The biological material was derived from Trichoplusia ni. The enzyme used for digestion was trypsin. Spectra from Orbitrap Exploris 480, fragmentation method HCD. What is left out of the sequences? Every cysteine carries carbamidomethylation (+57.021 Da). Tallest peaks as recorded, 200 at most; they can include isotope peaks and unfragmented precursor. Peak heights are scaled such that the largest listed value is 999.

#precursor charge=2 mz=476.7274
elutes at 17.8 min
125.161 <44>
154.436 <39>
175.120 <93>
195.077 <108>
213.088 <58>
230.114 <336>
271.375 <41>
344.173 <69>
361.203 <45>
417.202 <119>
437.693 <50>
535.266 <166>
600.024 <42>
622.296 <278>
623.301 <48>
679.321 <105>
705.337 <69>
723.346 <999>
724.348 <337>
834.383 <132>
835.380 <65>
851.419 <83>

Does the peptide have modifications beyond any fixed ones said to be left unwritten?
No reportable modification.

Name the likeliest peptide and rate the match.
1. TQTSSSWR	almost certain

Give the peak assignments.
723.35 is y6 | 724.35 is y6 isotope | 230.11 is b2 | 622.30 is y5 | 535.27 is y4 | 834.38 is y7-NH3 | 417.20 is y7-H2O++ | 175.12 is y1 | 705.34 is y6-H2O | 344.17 is y2-NH3 | 835.38 is y7-NH3 isotope | 213.09 is b2-NH3 | 623.30 is y5 isotope | 361.20 is y2